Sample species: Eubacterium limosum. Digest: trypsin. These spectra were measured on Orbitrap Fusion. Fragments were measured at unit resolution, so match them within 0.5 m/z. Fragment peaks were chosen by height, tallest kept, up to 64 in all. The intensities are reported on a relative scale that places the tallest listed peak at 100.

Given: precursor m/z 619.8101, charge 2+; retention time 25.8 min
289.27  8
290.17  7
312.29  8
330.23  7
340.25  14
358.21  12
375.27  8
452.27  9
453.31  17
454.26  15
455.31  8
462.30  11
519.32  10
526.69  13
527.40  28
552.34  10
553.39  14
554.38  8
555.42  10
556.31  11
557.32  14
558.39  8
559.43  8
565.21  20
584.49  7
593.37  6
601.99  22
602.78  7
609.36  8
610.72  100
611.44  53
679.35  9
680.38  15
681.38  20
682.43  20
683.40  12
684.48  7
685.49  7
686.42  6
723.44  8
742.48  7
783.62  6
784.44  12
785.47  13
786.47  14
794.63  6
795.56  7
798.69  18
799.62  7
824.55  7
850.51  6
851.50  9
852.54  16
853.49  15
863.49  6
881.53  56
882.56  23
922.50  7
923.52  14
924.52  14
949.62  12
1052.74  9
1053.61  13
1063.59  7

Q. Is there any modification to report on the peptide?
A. The answer is no.

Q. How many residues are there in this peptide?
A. The peptide is 13 residues long.

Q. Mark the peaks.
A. a_5 at 330.23, b_5-H2O at 340.25, b_5 at 358.21, y_3 at 375.27, y_4 at 462.30, y_10^2+ at 519.32, y_5 at 609.36, precursor-H2O^2+ at 610.72, y_6 at 723.44, y_7 at 824.55, y_8-H2O at 863.49, y_8 at 881.53, y_8 isotope at 882.56

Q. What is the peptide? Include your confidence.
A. {"GGSGVGTNFSSLR": "confident, 99%"}